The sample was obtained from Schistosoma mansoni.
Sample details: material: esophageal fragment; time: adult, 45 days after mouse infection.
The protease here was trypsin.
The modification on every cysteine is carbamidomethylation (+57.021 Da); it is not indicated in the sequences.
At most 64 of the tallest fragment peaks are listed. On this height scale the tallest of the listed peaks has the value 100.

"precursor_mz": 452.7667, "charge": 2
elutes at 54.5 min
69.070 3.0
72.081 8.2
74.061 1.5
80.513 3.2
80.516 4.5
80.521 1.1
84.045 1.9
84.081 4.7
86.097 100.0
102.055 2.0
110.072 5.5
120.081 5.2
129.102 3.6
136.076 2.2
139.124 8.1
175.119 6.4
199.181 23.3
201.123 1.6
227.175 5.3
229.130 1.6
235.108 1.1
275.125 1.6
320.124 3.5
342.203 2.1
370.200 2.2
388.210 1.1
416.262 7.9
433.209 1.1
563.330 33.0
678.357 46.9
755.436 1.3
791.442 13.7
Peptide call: ILDFGLAR
ID confidence: favoured, 65%
Alternatives: IIDFGLAR (outside chance, 30%)
The sequence fits with Ile and with Leu.
Annotation under the best match: imm. L/I = 86.097, y6 = 678.357, y5 = 563.330, a2 = 199.181, y7 = 791.442, y4 = 416.262, y1 = 175.119, b2 = 227.175, imm. F = 120.081, internal DFG = 320.124, b3 = 342.203, y2-NH3 = 229.130, internal LDFG = 433.209